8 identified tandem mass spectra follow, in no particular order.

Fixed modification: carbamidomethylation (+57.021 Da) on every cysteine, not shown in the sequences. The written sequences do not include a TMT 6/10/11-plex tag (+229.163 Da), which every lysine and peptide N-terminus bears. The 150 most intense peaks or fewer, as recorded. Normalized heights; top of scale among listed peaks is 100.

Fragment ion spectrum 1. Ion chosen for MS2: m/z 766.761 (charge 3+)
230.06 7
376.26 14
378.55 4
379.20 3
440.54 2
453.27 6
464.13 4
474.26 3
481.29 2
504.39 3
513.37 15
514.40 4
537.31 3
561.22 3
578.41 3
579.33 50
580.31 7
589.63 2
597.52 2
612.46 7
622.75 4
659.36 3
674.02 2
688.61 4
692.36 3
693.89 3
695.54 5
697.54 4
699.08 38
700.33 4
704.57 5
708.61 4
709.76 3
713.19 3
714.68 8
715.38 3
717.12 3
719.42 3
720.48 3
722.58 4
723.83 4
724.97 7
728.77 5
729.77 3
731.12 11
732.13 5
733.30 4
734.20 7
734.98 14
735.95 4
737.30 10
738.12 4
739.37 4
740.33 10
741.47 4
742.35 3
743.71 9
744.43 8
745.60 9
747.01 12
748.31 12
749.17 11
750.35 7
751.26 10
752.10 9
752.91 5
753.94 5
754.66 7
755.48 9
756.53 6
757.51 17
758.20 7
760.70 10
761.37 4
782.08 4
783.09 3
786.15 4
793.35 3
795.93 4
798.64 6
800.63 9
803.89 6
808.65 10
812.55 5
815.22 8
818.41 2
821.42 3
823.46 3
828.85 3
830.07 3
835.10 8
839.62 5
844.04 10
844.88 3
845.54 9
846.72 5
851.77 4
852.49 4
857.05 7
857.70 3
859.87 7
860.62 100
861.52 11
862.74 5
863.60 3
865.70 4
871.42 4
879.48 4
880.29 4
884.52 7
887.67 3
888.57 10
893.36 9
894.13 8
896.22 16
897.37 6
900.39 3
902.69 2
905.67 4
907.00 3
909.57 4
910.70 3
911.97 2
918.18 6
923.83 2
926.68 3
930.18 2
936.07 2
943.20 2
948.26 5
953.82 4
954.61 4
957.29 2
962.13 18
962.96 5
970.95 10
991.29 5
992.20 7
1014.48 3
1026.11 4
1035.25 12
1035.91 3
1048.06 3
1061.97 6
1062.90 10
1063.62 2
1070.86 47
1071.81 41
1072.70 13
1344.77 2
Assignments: y1 at 376.26 | y2 at 513.37 | y2 iso1 at 514.40 | b3 at 579.33 | b3 iso1 at 580.31 | b4 at 692.36 | b13-H2O 2+ at 734.98 | b13 2+ at 743.71 | b14 2+ at 800.63 | y5 at 812.55 | b15 2+ at 844.04 | y15 2+ at 860.62 | b16 2+ at 893.36 | b17 2+ at 962.13
Best match: SFDLGRPGGAGQNISVHK, probability 0.99
Bond coverage: 7 of 17; Organism: Homo sapiens

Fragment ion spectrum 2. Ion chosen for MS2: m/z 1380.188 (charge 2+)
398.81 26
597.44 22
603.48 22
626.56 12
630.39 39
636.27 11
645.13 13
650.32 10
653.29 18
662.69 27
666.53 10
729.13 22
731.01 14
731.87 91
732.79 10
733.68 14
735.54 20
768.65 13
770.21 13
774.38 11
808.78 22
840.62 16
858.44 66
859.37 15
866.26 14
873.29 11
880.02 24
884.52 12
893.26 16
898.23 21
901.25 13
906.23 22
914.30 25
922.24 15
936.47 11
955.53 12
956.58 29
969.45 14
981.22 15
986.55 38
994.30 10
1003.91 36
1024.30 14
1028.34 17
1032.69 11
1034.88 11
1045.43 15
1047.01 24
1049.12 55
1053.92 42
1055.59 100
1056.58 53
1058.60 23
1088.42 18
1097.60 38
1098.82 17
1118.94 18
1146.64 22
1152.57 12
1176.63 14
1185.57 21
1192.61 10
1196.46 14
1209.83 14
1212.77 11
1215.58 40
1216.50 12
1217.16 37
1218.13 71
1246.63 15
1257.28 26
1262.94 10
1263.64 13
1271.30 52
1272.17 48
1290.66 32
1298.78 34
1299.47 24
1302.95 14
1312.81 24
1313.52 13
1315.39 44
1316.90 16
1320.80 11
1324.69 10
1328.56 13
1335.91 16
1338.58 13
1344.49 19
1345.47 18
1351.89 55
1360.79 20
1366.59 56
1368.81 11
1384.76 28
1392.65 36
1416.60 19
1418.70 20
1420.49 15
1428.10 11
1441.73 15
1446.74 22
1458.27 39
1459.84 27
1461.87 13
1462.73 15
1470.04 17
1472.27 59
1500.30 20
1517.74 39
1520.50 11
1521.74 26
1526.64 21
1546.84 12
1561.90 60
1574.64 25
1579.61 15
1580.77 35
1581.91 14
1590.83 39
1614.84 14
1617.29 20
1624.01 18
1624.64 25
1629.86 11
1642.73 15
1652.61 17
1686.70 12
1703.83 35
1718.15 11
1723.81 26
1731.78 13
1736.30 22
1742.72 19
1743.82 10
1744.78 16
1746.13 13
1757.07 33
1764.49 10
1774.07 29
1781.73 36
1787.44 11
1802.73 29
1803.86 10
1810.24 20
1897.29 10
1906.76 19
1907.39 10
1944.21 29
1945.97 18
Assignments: b4 at 630.39 | b6 at 858.44 | b6 iso1 at 859.37 | y7 at 873.29 | y8-NH3 at 969.45 | y8 at 986.55 | b9 at 1185.57 | y10 at 1215.58 | y10 iso1 at 1216.50 | b10-H2O at 1298.78 | y11 at 1344.49 | y11 iso1 at 1345.47 | y13 at 1574.64 | y14-NH3 at 1686.70 | y14 at 1703.83 | y15 at 1802.73 | y15 iso1 at 1803.86
Best match: ISAEVEVVEMVENDISAFTYER, probability 0.90
Bond coverage: 9 of 21; Organism: Homo sapiens

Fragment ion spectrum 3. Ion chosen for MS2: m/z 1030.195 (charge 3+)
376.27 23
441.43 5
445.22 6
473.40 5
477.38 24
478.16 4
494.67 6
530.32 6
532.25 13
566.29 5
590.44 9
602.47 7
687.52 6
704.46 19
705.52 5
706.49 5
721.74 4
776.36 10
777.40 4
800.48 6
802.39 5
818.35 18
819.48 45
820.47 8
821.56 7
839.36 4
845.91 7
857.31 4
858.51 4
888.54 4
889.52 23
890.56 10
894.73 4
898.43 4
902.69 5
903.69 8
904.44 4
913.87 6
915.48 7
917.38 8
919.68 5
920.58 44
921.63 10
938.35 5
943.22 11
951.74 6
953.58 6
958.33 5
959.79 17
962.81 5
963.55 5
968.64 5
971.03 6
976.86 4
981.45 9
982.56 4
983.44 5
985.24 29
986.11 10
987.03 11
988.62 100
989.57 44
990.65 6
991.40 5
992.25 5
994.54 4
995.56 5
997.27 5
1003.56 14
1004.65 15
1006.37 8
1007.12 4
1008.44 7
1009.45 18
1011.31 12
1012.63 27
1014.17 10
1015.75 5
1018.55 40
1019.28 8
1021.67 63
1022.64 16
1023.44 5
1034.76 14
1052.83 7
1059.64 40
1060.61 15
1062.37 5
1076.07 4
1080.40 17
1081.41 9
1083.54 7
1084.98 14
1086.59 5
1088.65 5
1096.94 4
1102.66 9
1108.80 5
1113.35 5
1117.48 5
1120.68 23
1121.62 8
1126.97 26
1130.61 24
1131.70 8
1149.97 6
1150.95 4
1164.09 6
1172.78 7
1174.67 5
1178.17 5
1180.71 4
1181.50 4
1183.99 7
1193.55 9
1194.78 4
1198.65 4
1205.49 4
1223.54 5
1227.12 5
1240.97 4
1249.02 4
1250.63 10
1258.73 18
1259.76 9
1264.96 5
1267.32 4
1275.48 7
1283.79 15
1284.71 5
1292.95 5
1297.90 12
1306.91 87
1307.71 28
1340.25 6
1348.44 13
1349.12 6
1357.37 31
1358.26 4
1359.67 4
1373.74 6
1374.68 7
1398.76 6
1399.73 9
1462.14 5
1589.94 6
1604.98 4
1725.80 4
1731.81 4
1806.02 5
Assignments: y1 at 376.27 | y2 at 477.38 | b3 at 532.25 | y3 at 590.44 | y4 at 704.46 | y4 iso1 at 705.52 | b5 at 776.36 | b5 iso1 at 777.40 | y5 at 819.48 | y5 iso1 at 820.47 | y13 2+ at 858.51 | b6 at 889.52 | b6 iso1 at 890.56 | y6 at 920.58 | y6 iso1 at 921.63 | b16 2+ at 985.24 | b7 at 988.62 | b7 iso1 at 989.57 | y7-H2O at 1003.56 | y7-NH3 at 1004.65 | y7 at 1021.67 | y7 iso1 at 1022.64 | b17 2+ at 1034.76 | b8 at 1059.64 | b8 iso1 at 1060.61 | b18 2+ at 1084.98 | y8-H2O or a9 at 1102.66 | y8 at 1120.68 | y8 iso1 at 1121.62 | b9 at 1130.61 | b9 iso1 at 1131.70 | b20 2+ at 1193.55 | b10 at 1258.73 | b10 iso1 at 1259.76 | y9 at 1283.79 | y9 iso1 at 1284.71 | b22-H2O 2+ at 1297.90 | b22 2+ at 1306.91 | b23-H2O 2+ at 1348.44 | b23 2+ at 1357.37 | b11 at 1373.74 | b11 iso1 at 1374.68 | y10 at 1398.76 | b13 at 1589.94 | b15 at 1806.02
Best match: TSNPFLVAAQDSETDYVTTDNLTK, probability 0.99
Bond coverage: 19 of 23; Organism: Homo sapiens

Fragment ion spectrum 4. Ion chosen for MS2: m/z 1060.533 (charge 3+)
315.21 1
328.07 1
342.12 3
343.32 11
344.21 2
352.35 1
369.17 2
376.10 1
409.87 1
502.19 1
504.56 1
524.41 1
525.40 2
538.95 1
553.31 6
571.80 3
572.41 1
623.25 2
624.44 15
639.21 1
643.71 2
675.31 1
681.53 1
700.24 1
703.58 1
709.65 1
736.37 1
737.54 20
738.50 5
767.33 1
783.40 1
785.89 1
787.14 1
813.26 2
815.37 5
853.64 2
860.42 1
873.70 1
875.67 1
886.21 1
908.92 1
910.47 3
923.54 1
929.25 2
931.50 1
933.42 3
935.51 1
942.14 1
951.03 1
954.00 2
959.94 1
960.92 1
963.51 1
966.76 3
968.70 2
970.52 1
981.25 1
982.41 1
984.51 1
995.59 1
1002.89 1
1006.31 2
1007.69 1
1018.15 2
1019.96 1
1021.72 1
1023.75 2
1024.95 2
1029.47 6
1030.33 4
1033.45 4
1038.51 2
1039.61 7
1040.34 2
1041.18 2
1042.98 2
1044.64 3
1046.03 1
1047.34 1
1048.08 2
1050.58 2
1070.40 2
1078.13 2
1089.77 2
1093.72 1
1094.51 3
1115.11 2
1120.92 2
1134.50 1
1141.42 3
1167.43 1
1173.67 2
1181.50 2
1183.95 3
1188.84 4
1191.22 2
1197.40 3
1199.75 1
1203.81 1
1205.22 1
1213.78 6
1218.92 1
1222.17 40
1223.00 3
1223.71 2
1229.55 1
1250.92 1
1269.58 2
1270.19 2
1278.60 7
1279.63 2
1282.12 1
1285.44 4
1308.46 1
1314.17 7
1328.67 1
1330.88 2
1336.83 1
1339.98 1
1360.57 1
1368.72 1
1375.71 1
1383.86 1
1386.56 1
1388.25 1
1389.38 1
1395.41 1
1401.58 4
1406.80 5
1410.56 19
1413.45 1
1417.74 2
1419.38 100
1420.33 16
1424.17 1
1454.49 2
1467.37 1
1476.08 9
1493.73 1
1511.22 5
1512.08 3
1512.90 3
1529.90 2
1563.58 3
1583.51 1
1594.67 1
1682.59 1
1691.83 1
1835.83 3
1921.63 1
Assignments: b1 at 343.32 | y3 at 369.17 | b3 at 553.31 | y12 2+ at 571.80 | b4 at 624.44 | b5 at 737.54 | b5 iso1 at 738.50 | y11-NH3 at 1038.51 | y27 2+ at 1173.67 | y28 2+ at 1222.17 | y29 2+ at 1278.60 | y30 2+ at 1314.17 | y32-H2O 2+ or y32-NH3 2+ at 1410.56 | y32 2+ at 1419.38
Best match: LPLALPPASQGCSSGGGGGGSSAGGSGNSRPPR, probability 0.90
Bond coverage: 7 of 32; Organism: Homo sapiens

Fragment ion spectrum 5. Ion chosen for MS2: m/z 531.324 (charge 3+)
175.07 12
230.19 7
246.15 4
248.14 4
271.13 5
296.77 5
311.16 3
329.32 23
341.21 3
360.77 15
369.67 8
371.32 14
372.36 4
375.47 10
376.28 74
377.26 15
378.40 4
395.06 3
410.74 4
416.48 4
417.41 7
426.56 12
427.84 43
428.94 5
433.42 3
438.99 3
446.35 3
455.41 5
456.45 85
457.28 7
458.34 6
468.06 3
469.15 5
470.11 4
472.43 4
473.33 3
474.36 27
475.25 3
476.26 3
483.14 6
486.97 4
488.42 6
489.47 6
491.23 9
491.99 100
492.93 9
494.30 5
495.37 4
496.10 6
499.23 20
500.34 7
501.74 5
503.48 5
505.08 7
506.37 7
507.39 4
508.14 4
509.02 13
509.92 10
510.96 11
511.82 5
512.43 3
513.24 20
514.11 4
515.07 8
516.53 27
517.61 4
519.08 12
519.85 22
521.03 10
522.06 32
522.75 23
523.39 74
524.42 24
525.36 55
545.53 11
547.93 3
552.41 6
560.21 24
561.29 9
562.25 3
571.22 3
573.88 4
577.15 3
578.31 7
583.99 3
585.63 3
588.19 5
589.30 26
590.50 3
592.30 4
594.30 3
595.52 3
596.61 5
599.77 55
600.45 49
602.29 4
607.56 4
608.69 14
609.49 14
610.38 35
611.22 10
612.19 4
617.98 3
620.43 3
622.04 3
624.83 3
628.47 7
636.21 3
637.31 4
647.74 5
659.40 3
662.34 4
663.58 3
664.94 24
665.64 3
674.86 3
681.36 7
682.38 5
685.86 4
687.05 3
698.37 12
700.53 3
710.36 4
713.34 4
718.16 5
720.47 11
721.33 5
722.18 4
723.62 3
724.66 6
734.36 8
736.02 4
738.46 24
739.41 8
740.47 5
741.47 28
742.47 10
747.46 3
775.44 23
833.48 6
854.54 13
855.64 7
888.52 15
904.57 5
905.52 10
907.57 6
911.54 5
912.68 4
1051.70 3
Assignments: b7 2+ at 371.32 | y1 at 376.28 | y1 iso1 at 377.26 | y6 2+ at 426.56 | b8 2+ at 427.84 | b9 2+ at 456.45 | b10 2+ at 491.99 | y2 at 523.39 | y2 iso1 at 524.42 | precursor-H2O 3+ at 525.36 | b12-H2O 2+ at 599.77 | y3 at 610.38 | y3 iso1 at 611.22 | b6 at 628.47 | y4 at 681.36 | y5-H2O at 720.47 | y5-H2O iso1 at 721.33 | y5 at 738.46 | y5 iso1 at 739.41 | b7 at 741.47 | b7 iso1 at 742.47 | b8 at 854.54 | b8 iso1 at 855.64 | b9 at 911.54
Best match: GVGAGGLLGASFK, probability 0.99
Bond coverage: 7 of 12; Organism: Homo sapiens

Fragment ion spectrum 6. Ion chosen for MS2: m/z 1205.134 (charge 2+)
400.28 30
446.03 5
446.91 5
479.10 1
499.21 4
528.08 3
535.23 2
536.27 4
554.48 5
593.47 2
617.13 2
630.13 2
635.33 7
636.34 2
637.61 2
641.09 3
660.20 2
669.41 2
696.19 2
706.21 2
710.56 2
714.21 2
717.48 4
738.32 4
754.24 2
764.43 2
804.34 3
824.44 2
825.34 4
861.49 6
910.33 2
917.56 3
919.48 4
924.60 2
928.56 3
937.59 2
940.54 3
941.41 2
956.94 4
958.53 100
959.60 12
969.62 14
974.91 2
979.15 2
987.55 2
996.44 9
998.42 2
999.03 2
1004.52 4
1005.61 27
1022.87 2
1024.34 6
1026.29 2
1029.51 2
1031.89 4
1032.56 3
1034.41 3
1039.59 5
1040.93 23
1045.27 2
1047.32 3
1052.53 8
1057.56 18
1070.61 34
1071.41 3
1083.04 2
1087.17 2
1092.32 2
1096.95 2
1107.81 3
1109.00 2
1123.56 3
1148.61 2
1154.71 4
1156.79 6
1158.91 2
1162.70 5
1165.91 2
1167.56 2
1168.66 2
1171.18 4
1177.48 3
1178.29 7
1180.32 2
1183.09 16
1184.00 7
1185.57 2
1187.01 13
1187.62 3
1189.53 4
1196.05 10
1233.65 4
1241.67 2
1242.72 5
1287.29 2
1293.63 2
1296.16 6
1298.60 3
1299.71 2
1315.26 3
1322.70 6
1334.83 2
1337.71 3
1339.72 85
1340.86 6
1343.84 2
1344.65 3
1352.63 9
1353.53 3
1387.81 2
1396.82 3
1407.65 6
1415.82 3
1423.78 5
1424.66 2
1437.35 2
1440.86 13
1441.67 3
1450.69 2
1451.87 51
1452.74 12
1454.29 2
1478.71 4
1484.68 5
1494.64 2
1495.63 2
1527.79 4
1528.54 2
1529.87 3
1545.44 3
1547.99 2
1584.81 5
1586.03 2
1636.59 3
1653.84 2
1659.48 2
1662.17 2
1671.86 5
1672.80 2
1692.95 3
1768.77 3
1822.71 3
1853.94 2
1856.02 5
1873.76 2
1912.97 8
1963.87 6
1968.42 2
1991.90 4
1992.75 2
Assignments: b2 at 400.28 | b4 at 554.48 | y7 at 717.48 | y9 at 861.49 | y10-H2O at 940.54 | y10 at 958.53 | y10 iso1 at 959.60 | b9 at 969.62 | y22-H2O 2+ at 996.44 | y22 2+ at 1005.61 | y11-H2O at 1039.59 | y23 2+ at 1040.93 | b10-H2O at 1052.53 | y11 at 1057.56 | b10 at 1070.61 | y12 at 1185.57 | precursor-H2O 2+ at 1196.05 | y13 at 1242.72 | y14-NH3 at 1322.70 | y14 at 1339.72 | y14 iso1 at 1340.86 | b13 at 1352.63 | b13 iso1 at 1353.53 | y15 at 1440.86 | y15 iso1 at 1441.67 | b14 at 1451.87 | b14 iso1 at 1452.74 | y16 at 1527.79 | y17 at 1584.81 | y18 at 1671.86 | y18 iso1 at 1672.80 | b17 at 1692.95 | y20 at 1856.02 | y21 at 1912.97
Best match: VAPGPSSGSTPGQVPGSSALSSPR, probability 0.99
Bond coverage: 15 of 23; Organism: Homo sapiens

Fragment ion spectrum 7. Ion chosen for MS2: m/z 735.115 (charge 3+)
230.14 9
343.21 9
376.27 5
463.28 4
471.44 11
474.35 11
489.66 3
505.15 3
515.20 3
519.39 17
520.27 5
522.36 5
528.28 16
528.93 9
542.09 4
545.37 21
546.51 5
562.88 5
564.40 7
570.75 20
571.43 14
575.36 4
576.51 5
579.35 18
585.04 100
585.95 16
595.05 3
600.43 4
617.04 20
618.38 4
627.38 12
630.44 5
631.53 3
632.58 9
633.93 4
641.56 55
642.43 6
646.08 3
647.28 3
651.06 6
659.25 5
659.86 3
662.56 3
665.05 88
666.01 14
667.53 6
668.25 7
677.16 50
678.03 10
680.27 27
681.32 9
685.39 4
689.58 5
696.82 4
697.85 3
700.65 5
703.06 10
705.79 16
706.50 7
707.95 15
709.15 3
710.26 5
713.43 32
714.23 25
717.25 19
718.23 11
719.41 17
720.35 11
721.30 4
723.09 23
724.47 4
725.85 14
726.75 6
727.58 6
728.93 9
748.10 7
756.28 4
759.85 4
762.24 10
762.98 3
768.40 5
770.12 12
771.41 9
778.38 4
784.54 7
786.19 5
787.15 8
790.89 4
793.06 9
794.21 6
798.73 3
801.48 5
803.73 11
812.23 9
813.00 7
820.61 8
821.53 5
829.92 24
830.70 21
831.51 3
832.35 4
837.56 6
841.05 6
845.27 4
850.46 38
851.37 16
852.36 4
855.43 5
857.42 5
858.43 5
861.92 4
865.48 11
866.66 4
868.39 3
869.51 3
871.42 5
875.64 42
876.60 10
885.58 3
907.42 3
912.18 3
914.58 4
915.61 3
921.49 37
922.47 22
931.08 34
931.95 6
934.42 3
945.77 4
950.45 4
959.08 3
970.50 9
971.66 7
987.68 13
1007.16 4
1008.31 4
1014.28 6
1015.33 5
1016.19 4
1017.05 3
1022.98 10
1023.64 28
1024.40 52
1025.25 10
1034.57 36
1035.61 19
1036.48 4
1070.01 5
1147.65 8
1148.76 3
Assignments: b1 at 343.21 | y1 at 376.27 | y2 at 463.28 | b2 at 474.35 | b3 at 545.37 | b3 iso1 at 546.51 | y3 at 564.40 | y7 2+ at 617.04 | b8 2+ at 665.05 | b9 2+ at 713.43 | y9 2+ at 717.25 | b10 2+ at 770.12 | b5 at 771.41 | b11 2+ at 820.61 | y11 2+ at 829.92 | y12 2+ at 865.48 | y6 at 875.64 | y6 iso1 at 876.60 | y13 2+ at 931.08
Best match: LMAPESIKPLTTSK, probability 0.99
Bond coverage: 11 of 13; Organism: Homo sapiens

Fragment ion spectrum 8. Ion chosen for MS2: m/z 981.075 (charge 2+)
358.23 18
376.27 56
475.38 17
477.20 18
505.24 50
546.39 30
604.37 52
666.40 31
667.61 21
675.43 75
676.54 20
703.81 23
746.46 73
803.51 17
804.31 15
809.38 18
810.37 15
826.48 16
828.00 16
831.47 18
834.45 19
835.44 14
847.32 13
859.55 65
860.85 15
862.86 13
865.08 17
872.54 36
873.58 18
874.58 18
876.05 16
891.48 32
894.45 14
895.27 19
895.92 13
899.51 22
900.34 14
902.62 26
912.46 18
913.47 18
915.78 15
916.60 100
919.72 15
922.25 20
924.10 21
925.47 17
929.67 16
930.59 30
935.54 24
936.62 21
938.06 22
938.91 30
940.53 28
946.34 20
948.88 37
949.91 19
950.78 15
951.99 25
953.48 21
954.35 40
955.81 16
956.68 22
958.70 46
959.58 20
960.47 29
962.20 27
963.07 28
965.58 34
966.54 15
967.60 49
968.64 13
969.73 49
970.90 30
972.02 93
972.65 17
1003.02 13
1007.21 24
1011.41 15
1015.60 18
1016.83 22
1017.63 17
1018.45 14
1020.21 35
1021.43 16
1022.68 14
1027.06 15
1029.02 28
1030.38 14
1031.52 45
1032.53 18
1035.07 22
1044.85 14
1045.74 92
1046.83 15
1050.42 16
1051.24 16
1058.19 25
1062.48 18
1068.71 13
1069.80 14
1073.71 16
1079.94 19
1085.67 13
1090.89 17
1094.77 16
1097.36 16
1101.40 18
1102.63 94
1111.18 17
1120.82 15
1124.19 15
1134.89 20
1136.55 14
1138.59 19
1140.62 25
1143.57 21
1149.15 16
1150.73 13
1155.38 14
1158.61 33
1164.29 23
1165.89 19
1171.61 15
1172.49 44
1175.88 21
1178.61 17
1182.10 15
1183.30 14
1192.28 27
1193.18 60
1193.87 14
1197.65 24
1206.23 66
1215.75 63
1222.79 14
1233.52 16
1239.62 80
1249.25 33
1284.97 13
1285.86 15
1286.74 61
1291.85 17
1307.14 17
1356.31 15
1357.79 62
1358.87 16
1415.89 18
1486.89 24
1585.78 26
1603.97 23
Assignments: b1 at 358.23 | y1 at 376.27 | y2 at 475.38 | b2 at 505.24 | y3 at 546.39 | b3 at 604.37 | y4 or b4 at 675.43 | b5 at 746.46 | y5 at 803.51 | b6 at 859.55 | y6-NH3 at 899.51 | y6-NH3 iso1 at 900.34 | y6 at 916.60 | b7 at 930.59 | precursor-H2O 2+ at 972.02 | y7 at 1031.52 | y7 iso1 at 1032.53 | b8 at 1045.74 | b8 iso1 at 1046.83 | y8 at 1102.63 | b9-H2O at 1140.62 | b9 at 1158.61 | y9 at 1215.75 | y10 at 1286.74 | y11 at 1357.79 | y11 iso1 at 1358.87 | b12 at 1486.89 | y13 at 1603.97
Best match: QFVAALADLQEAVK, probability 0.99
Bond coverage: 12 of 13; Organism: Homo sapiens

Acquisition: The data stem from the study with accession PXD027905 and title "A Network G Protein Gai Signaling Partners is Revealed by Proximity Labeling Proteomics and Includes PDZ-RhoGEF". The sample under study is from Homo sapiens. Digest: trypsin. Fragmentation: CID; instrument: Orbitrap Fusion. Fragments were measured at unit resolution, so match them within 0.5 m/z.